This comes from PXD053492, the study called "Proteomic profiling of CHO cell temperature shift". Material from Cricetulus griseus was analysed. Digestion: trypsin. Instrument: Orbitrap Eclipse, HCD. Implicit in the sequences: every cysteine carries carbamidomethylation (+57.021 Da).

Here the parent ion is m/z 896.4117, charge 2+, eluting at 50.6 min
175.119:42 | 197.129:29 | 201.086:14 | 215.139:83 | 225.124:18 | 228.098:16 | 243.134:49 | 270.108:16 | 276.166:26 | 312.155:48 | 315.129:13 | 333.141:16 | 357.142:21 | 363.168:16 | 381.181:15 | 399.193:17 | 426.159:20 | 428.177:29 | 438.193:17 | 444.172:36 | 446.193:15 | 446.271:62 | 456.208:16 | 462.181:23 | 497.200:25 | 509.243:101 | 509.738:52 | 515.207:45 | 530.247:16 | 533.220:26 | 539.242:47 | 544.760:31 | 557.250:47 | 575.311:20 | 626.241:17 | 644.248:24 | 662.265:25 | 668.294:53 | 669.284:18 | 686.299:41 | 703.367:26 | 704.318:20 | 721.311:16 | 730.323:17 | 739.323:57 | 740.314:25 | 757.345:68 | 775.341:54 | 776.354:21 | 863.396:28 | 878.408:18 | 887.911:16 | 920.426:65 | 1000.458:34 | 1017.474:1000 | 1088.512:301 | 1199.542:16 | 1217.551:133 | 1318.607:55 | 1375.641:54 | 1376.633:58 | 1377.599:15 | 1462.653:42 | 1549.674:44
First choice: ELSSGTEAPGCQEGLTR
Confidence in the match: very high
Modifications: only the fixed ones
Elemental formula: C71H118N22O30S
Calculated monoisotopic mass: 1790.8105 Da
Precursor mass error: -0.9 ppm
Explained intensity: 78%
Observed mass: 1790.809 Da
Order not shown by the fragments: E1-L2, G14-L15
Explained peaks: y1 (175.12), int. EA (201.09), a2 (215.14), b2-H2O (225.12), b2 (243.13), y2 (276.17), b3-H2O (312.16), int. QEG (315.13), int. SSGT (333.14), b4-H2O (399.19), y4 (446.27), b5-H2O (456.21), y9++ (509.24), y10++ (544.76), b6-H2O (557.25), y5 (575.31), b7-H2O (686.30), y6 (703.37), b7 (704.32), b8-H2O (757.35), b8 (775.34), y7 (863.40), precursor-NH3++ (887.91), y8 (920.43), y9-NH3 (1000.46), y9 (1017.47), y10 (1088.51), y11-H2O (1199.54), y11 (1217.55), y12 (1318.61), y13 (1375.64), y13 iso1 (1376.63), y14 (1462.65), y15 (1549.67)